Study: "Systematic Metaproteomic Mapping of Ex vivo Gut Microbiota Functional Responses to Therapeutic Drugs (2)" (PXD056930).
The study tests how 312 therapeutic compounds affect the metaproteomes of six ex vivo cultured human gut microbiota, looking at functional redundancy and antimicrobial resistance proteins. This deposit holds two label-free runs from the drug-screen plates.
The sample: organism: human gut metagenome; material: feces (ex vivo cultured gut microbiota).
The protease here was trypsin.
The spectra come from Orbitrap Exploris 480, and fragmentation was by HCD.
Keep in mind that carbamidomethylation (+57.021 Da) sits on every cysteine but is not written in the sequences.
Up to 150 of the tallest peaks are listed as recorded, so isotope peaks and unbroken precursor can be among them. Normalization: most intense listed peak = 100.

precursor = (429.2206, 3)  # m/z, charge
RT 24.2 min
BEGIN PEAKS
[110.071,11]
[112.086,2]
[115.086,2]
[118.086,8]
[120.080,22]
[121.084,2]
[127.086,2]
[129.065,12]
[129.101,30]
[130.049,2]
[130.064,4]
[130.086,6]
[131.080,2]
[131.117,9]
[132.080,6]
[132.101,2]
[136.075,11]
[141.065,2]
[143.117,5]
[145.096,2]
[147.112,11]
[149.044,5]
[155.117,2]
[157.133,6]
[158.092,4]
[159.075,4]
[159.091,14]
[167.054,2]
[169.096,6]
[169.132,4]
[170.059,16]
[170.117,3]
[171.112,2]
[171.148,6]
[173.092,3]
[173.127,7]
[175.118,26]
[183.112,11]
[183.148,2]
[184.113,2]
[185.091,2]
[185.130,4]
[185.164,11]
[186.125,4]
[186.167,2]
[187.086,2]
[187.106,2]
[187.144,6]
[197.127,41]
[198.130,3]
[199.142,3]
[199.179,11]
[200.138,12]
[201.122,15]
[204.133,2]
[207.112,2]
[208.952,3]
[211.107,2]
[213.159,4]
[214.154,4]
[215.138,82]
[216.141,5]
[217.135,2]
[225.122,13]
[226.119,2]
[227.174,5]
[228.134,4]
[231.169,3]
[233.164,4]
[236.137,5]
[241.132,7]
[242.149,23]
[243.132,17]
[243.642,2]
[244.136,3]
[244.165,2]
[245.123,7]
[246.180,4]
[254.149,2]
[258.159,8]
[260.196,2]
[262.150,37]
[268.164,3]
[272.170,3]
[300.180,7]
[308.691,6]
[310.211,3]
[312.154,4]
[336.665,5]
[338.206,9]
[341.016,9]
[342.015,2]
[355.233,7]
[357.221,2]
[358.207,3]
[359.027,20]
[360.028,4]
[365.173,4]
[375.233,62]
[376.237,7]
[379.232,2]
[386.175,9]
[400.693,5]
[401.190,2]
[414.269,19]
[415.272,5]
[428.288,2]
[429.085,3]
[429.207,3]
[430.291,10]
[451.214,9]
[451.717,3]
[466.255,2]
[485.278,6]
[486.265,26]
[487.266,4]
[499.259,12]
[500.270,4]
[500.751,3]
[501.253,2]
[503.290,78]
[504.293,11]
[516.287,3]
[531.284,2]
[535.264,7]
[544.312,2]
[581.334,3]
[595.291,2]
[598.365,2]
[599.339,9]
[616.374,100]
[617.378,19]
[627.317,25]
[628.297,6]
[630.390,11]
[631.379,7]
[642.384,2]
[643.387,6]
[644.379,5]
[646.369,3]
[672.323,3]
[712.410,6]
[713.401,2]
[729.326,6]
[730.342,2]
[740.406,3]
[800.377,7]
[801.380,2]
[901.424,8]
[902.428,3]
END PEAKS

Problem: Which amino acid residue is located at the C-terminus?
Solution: R, that is, arginine.

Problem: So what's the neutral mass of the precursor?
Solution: Result 1284.640 Da; calc: (m/z − 1.00728) × 3.

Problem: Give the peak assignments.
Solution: 375.233 y(3), 262.150 y(2), 486.265 b(4), 175.118 y(1), 159.091 imm. W, 110.071 imm. H, 451.214 y(8)++, 258.159 a(2), 901.424 y(8), 535.264 y(4), 245.123 y(2)-NH3, 376.237 y(3) M+1, 800.377 y(7), 336.665 y(5)++, 400.693 y(7)++, 487.266 b(4) M+1, 365.173 y(6)++, 158.092 y(1)-NH3, 358.207 y(3)-NH3, 672.323 y(5), 451.717 y(8)++ M+1, 902.428 y(8) M+1, 500.751 y(9)++, 357.221 y(3)-H2O, 801.380 y(7) M+1, 501.253 y(9)++ M+1, 112.086 imm. R-NH3

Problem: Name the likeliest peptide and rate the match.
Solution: WVVTAGHCISR - confident

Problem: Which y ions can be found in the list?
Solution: y1, y2, y3, y4, y5, y6, y7, y8 and y9.

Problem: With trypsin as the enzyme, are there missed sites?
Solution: Missed cleavages: none.

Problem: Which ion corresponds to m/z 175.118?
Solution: Identity of m/z 175.118: y(1) - the last residue (R), charge 1+.

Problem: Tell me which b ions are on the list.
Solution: b4.